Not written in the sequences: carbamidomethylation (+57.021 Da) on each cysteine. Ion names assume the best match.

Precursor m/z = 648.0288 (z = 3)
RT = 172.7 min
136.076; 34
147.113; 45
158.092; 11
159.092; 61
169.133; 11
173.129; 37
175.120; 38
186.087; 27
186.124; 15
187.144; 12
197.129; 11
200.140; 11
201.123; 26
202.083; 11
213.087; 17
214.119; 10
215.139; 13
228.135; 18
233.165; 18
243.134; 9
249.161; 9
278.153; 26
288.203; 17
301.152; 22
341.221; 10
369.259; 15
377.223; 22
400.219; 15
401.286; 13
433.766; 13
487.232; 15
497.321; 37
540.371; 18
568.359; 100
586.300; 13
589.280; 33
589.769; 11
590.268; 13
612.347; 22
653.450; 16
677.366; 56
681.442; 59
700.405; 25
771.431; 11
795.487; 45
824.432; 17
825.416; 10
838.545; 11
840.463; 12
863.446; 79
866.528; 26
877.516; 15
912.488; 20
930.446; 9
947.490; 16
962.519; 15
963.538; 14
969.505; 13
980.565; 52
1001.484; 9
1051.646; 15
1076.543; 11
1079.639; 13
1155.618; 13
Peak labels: y1 (147.113), internal NA-28 (158.092), immonium W (159.092), internal NA (186.087), internal NV-28 (186.124), internal VQ-28 (200.140), internal SN (202.083), internal NV (214.119), internal VQ (228.135), b4^2 (249.161), y2 (278.153), internal SNV (301.152), b6^2 (341.221), b3 (369.259), y3 (377.223), internal SNVV (400.219), b8^2 (433.766), internal NVWS (487.232), b4 (497.321), b5 (568.359), a6 (653.450), y6 (677.366), b6 (681.442), b7 (795.487), y7 (863.446), b8 (866.528), y8 (962.519), b9-17 (963.538), b9 (980.565), a10 (1051.646), b10 (1079.639)
Peptide matches:
1. RIVQALNANVWSNVVMK	0.99
Mods: none
Mass error: +1.4 ppm
Explained intensity: 61%
Backbone bonds with an ion: 12 of 16
Source protein: Alpha- and gamma-adaptin-binding protein p34 (AAGAB, Q6PD74)
Location: 161-177

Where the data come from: The analysed material came from Homo sapiens. Conditions of this sample: material: cell line; strain: OVCAR3. Digestion: trypsin. For these spectra the fragmentation method was HCD.